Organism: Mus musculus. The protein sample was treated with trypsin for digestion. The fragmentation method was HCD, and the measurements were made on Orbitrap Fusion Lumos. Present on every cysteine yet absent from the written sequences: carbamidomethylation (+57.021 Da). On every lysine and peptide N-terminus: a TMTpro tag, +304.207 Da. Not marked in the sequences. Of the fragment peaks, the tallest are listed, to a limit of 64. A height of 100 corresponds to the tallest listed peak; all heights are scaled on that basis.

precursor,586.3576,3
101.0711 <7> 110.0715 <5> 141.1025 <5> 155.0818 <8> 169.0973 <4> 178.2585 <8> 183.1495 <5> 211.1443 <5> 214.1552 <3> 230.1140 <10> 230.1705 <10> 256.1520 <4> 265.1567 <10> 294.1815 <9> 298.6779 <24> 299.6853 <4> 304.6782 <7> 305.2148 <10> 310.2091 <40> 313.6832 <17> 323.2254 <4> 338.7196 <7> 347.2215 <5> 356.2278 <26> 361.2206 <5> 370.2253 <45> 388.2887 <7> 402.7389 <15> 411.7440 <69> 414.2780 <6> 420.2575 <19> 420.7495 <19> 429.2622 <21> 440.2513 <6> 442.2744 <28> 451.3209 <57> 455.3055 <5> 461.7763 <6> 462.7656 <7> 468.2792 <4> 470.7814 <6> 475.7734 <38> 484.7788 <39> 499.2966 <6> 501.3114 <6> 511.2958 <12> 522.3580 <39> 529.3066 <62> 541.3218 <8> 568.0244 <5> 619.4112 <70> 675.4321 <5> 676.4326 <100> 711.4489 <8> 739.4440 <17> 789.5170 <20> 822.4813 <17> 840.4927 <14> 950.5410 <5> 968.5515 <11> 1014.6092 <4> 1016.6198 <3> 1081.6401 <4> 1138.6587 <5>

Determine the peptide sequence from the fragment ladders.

Charge 3+ and m/z 586.3576 put the neutral mass of the precursor at 1756.051 Da.

y series | from C-terminus | start H2O + H+ (19.018):
y1 451.3209: +432.3031 = K(+304.21)
y2 522.3580: +71.0371 = A
y3 619.4112: +97.0532 = P
y4 676.4326: +57.0214 = G
y5 789.5170: +113.0844 = L/I
Step from the last y ion to MH+: 967.54 = an unassigned stretch

b ions read from the N-terminal end; the starting point is a proton (1.007):
b1 442.2744: +441.2671 = H with the terminal +304.21
b2 529.3066: +87.0322 = S
b4 739.4440: +210.1374 = a gap that fits L/I + P (order open)
b5 840.4927: +101.0487 = T
b6 968.5515: +128.0588 = Q
b7 1081.6401: +113.0886 = L/I
b8 1138.6587: +57.0186 = G
Remainder from the last b ion to MH+ minus water: 600.39 = an unassigned stretch

Reading, N- to C-terminus: HS<gap 210.1374>TQLGPAK (unresolved stretches are given as masses). L is written for L/I.

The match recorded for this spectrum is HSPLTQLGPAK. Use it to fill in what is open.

The gap of 210.1374 is PL, calculated 210.137.
Total: 1756.049 Da calculated, 1756.051 Da from the precursor.

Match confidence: confident
Fragment assignments: 101.0711 imm(Q), 110.0715 imm(H), 141.1025 internal-PA-28, 155.0818 internal-GP, 169.0973 internal-PA, 183.1495 internal-PL-28, 211.1443 internal-PL, 230.1140 internal-TQ, 256.1520 b2-18^2+, 265.1567 b2^2+, 304.6782 b3-18^2+, 305.2148 cleaved tag, 310.2091 y3^2+, 313.6832 b3^2+, 338.7196 y4^2+, 361.2206 b4-18^2+, 370.2253 b4^2+, 411.7440 b5-18^2+, 414.2780 a1, 420.7495 b5^2+, 440.2513 internal-PLTQ, 442.2744 b1, 451.3209 y1, 475.7734 b6-18^2+, 484.7788 b6^2+, 501.3114 a2, 511.2958 b2-18, 522.3580 y2, 529.3066 b2, 541.3218 b7^2+, 619.4112 y3, 676.4326 y4, 711.4489 a4, 739.4440 b4, 789.5170 y5, 822.4813 b5-18, 840.4927 b5, 950.5410 b6-18, 968.5515 b6, 1081.6401 b7, 1138.6587 b8